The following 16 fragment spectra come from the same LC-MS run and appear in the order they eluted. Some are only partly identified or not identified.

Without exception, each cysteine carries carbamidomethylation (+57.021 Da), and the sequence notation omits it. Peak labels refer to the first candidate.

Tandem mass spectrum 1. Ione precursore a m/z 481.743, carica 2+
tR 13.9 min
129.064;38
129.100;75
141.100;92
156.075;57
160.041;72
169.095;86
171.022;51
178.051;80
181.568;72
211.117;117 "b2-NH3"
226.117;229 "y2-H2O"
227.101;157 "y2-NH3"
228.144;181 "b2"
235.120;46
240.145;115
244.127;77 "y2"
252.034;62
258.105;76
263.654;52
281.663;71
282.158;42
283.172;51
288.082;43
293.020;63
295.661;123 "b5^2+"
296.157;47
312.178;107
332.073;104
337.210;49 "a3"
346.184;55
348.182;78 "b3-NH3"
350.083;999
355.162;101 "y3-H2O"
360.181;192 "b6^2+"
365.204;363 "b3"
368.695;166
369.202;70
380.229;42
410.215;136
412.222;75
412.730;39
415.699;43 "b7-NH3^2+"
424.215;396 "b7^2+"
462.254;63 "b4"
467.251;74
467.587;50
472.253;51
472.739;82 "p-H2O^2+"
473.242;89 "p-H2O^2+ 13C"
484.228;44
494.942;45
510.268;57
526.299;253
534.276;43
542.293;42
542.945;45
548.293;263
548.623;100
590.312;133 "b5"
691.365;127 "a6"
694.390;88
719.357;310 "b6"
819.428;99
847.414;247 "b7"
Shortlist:
1. ARHPQEQP, 90%

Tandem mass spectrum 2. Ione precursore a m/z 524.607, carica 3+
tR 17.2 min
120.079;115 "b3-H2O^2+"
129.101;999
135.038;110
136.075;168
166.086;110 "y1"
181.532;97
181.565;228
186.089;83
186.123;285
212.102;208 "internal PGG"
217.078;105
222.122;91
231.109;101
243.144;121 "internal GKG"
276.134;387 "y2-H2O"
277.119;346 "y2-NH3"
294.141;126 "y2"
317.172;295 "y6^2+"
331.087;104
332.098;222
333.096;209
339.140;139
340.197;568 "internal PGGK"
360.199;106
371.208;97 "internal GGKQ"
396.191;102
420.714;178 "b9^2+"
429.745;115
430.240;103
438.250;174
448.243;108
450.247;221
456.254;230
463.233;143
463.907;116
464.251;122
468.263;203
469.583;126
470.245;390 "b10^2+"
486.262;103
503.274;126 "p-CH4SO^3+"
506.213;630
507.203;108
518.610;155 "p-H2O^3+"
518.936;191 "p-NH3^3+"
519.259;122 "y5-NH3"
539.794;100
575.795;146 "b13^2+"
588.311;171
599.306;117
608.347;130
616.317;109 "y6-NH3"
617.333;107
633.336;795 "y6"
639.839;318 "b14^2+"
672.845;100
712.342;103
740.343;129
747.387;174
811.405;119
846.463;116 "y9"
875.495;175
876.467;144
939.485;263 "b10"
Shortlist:
1. KAGKGM(ox)HGGVPGGKQF, 90%

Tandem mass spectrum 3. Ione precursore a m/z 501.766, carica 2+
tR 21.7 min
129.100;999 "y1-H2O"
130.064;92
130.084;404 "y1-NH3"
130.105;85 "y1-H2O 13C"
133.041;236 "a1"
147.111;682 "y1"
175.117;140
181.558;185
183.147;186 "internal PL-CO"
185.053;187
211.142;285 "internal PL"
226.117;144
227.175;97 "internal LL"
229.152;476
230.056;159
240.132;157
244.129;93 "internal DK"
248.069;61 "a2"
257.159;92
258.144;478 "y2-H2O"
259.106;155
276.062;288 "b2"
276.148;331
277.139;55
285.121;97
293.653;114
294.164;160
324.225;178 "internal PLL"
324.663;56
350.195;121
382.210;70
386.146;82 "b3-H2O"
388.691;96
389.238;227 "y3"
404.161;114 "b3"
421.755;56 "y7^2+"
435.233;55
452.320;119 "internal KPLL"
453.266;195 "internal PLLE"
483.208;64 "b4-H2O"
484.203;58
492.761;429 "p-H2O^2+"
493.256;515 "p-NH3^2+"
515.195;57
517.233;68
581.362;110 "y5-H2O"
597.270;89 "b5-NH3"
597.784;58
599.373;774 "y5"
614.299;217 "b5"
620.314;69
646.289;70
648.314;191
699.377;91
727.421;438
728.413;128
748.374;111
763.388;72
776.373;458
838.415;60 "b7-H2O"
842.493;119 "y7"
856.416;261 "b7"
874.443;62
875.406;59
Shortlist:
1. CDKPLLEK, 65%

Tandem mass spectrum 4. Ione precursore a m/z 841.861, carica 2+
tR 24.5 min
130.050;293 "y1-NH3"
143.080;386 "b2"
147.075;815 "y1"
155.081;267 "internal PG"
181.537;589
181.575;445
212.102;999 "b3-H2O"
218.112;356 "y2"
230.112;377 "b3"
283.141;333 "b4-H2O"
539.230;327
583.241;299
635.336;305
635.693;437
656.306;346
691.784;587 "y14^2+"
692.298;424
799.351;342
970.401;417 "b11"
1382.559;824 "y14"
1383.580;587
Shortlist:
1. AASAPGSGNPCHEASAAQ, 90%

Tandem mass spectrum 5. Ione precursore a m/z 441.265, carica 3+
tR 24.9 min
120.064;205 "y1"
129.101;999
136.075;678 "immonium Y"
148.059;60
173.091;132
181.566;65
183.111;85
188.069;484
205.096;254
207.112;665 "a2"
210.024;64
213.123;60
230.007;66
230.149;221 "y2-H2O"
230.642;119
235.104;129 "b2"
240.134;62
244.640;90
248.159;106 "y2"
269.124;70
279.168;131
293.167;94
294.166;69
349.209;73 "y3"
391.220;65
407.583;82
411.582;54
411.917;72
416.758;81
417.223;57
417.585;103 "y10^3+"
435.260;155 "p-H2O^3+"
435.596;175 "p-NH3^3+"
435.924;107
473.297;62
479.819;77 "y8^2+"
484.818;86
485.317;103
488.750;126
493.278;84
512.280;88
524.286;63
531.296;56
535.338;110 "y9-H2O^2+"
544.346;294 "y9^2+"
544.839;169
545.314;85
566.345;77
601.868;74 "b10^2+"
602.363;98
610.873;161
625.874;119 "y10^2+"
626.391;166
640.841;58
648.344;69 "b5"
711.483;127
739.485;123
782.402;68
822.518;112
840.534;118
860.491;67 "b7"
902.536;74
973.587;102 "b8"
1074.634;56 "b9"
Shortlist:
1. AYEKRVLITKT, 98%

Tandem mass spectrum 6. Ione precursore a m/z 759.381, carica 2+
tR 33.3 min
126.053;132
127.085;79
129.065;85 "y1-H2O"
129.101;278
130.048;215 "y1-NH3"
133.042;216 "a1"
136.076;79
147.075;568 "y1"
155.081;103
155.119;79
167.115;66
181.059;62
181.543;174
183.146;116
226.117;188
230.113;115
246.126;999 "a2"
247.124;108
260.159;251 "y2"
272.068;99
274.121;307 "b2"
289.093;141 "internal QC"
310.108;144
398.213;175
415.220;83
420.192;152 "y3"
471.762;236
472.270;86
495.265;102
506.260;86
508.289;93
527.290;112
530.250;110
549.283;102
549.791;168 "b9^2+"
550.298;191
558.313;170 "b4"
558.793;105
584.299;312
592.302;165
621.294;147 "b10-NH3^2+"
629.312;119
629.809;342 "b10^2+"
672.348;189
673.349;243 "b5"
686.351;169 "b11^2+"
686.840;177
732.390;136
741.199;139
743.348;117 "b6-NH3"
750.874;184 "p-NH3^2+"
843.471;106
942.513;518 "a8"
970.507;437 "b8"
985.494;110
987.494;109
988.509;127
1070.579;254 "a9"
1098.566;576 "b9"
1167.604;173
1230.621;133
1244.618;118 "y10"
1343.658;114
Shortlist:
1. CIKRDSPIQCIQ, 98%

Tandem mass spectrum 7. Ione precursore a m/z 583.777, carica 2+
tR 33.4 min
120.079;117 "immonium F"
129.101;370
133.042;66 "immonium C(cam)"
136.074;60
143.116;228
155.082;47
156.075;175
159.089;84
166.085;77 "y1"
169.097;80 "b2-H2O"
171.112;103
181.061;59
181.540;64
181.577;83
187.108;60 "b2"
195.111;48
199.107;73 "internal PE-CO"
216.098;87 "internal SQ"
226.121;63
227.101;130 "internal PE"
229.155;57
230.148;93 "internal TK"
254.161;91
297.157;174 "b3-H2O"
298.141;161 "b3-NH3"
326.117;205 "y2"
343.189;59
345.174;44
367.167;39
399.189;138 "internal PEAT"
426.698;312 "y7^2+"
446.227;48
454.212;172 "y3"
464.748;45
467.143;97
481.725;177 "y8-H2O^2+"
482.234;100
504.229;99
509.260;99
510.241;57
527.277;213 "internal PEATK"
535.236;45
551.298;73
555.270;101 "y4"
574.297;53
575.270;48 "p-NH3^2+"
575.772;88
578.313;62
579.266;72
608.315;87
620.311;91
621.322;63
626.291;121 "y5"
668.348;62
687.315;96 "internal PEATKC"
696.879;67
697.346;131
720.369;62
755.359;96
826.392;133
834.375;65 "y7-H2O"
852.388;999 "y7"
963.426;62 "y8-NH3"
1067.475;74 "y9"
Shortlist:
1. VSQPEATKCF, 99%

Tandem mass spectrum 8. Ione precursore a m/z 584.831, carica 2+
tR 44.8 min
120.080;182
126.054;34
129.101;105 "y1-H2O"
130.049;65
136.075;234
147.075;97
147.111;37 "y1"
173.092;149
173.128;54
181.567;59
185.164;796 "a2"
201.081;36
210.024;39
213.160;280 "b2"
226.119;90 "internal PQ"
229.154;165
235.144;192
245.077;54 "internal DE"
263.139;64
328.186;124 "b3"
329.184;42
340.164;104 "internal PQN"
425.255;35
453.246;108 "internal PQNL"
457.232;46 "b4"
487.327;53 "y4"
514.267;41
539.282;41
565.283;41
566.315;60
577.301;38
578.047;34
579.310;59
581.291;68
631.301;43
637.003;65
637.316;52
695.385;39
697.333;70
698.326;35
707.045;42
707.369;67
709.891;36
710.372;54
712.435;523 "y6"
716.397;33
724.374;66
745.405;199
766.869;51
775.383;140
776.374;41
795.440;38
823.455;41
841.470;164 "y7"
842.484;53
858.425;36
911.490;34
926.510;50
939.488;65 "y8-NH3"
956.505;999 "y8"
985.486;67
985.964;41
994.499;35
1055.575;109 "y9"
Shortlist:
1. LVDEPQNLIK, 98%

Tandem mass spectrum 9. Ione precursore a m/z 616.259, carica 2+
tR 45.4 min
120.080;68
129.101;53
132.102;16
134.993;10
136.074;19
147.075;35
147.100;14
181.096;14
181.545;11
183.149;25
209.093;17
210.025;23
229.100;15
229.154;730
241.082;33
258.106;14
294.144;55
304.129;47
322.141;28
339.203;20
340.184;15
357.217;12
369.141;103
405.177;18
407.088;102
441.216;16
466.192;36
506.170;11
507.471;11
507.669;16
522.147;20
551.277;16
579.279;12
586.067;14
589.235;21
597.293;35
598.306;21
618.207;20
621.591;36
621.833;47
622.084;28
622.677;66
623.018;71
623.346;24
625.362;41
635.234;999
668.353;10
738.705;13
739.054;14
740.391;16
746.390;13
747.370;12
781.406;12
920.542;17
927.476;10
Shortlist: none found

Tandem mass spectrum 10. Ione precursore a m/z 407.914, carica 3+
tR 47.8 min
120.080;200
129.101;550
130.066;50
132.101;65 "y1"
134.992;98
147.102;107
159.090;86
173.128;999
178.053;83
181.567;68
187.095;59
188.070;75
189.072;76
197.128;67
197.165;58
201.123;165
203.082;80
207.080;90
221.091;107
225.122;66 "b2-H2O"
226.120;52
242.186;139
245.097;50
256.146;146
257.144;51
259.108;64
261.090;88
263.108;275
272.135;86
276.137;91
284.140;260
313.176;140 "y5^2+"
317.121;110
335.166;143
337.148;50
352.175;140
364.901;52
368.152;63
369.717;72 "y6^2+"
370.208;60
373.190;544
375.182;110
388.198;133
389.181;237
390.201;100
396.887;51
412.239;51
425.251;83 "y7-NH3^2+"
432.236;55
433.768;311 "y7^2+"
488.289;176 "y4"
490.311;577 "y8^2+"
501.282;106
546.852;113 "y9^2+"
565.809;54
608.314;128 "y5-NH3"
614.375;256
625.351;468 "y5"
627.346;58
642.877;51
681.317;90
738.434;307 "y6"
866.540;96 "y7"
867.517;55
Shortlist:
1. (ac)-SILKIHAREI, 99%

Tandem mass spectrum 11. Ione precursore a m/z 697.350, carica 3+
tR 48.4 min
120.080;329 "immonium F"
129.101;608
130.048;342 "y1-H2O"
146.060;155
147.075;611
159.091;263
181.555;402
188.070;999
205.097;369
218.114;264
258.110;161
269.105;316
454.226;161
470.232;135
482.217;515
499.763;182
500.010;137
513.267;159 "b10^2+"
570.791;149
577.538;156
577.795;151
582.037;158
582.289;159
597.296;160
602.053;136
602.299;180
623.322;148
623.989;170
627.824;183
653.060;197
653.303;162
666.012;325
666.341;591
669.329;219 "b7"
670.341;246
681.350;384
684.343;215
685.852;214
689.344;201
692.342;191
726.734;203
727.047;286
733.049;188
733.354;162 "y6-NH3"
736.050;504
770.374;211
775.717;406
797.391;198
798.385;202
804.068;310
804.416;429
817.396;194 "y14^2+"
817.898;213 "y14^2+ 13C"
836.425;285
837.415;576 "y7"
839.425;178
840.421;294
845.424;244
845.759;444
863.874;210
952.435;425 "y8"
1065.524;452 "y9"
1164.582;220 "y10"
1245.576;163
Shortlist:
1. KADAAPDEKVLDSGFREIE, 90%

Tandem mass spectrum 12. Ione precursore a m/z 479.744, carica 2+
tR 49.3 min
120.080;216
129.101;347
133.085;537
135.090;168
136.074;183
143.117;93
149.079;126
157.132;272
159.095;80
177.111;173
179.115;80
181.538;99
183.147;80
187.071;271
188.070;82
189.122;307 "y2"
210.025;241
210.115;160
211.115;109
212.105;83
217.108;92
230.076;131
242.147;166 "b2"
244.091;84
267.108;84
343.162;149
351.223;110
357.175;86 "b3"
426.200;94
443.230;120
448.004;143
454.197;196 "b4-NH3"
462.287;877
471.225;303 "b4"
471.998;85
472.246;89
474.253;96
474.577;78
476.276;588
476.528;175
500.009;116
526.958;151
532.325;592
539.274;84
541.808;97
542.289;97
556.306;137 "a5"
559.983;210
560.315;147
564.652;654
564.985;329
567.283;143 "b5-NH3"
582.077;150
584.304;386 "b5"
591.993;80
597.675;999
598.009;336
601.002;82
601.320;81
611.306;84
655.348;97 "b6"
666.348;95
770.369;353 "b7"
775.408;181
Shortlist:
1. LQDNIADAV, 85%

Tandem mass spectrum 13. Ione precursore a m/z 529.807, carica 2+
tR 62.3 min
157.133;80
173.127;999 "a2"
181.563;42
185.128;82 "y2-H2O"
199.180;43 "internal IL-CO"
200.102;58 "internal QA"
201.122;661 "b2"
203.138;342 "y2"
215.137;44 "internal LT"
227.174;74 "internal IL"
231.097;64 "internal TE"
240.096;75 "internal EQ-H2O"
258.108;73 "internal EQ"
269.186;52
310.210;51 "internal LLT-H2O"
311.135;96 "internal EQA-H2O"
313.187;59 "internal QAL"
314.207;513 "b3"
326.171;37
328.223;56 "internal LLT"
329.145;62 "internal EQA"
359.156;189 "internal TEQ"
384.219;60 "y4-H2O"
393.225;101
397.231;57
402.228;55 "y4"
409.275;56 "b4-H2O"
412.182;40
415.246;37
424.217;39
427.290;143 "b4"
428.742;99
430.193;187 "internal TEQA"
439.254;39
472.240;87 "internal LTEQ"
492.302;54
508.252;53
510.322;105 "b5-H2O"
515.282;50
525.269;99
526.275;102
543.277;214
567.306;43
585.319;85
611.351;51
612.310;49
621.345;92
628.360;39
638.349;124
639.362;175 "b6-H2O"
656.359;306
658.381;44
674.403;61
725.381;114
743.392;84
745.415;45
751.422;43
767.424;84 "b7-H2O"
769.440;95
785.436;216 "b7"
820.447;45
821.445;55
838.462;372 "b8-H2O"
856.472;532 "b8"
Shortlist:
1. SILLTEQALA, 95%

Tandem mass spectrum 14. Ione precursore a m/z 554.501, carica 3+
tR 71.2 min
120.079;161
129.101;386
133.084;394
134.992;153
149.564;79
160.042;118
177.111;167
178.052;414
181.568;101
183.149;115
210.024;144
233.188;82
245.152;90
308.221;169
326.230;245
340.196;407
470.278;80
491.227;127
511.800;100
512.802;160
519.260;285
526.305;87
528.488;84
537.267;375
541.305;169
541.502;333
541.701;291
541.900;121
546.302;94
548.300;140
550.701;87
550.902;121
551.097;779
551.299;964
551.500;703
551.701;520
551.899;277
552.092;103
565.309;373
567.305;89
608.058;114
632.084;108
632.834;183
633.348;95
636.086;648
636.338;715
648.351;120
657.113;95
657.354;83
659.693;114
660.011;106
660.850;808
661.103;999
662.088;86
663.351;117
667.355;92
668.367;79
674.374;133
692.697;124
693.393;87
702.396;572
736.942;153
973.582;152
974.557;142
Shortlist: no reliable match

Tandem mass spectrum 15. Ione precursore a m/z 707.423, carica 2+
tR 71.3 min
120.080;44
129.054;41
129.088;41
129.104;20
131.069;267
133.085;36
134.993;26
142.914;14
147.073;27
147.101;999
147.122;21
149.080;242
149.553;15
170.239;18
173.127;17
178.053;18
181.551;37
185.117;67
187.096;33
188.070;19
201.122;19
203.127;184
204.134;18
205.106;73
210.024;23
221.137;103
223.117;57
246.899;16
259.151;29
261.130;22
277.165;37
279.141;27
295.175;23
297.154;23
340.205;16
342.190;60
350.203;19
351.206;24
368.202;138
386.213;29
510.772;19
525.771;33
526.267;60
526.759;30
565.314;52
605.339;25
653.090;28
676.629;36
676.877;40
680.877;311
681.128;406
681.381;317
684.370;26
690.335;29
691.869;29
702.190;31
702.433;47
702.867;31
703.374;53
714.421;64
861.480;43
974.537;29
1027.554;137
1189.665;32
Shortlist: no peptide assigned

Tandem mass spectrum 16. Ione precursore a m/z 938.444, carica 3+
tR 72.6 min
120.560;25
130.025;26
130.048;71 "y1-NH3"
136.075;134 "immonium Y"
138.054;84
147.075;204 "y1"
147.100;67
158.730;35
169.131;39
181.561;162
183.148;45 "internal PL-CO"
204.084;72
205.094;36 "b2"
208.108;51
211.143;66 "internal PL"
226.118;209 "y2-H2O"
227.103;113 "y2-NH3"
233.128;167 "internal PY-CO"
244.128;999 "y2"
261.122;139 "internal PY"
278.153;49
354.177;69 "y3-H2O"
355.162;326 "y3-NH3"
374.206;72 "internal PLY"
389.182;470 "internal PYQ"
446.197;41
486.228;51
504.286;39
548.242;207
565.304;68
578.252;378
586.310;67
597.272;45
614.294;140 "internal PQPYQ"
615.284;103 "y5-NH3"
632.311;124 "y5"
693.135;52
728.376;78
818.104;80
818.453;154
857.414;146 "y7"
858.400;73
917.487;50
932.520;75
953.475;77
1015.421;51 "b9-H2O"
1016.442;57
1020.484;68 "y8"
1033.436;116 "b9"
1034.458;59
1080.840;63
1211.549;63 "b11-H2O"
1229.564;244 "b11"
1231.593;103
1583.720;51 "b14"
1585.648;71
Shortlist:
1. FGYGYGPYQPVPEQPLYPQPYQPQ, 90%

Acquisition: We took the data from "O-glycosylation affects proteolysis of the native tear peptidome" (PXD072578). Sample: Homo sapiens. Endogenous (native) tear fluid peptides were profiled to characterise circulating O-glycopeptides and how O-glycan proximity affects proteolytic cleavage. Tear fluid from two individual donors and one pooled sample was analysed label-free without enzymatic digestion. The sample: material: tear fluid; extract: endogenous peptides (10 kDa filtrate). The peptides under study were measured in the absence of a protease digestion step. Instrument: Orbitrap Eclipse, HCD.